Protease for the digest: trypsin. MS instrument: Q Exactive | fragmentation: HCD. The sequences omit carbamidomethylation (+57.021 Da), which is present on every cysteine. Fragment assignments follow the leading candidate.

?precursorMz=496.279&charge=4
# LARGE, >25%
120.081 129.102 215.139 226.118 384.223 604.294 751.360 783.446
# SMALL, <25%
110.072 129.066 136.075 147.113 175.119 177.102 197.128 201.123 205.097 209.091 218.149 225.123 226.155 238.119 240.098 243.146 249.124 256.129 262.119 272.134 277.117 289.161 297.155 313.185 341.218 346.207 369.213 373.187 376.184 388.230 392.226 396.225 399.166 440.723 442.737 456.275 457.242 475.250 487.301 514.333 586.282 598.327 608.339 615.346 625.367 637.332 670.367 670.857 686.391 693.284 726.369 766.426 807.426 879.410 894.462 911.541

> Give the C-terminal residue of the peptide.
Arginine, symbol R.

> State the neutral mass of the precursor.
1981.087 Da, the result of (m/z minus 1.00728) times 4.

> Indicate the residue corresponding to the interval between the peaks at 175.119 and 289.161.
The match is asparagine (N): gap 114.042, residue mass 114.043.

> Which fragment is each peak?
| m/z | ion |
|---|---|
| 120.081 | immonium F |
| 175.119 | y1 |
| 177.102 | internal-GF-CO |
| 205.097 | internal-GF |
| 226.155 | b2 |
| 238.119 | internal-PSA-H2O |
| 243.146 | internal-NK |
| 256.129 | internal-PSA |
| 262.119 | internal-FN |
| 272.134 | y2-NH3 |
| 289.161 | y2 |
| 297.155 | internal-PAQ |
| 313.185 | b3 |
| 369.213 | internal-PSAL |
| 384.223 | b4 |
| 388.230 | y3 |
| 392.226 | y7++ |
| 396.225 | internal-PAQV |
| 456.275 | y8++ |
| 487.301 | y4 |
| 598.327 | y5-NH3 |
| 608.339 | b6-NH3 |
| 625.367 | b6 |
| 670.857 | y12-NH3++ |
| 686.391 | y6 |
| 766.426 | y7-NH3 |
| 783.446 | y7 |
| 911.541 | y8 |

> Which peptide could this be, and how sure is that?
KPSALQQGFNKPAQVVNR
Confidence in the match: 0.99
Not ruled out: none close

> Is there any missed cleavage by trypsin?
There are none.

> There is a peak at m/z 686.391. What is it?
At m/z 686.391 the ion is y6, which denotes the last 6 residues (AQVVNR), charge 1+.

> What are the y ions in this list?
y1, y2, y3, y4, y6, y7 and y8.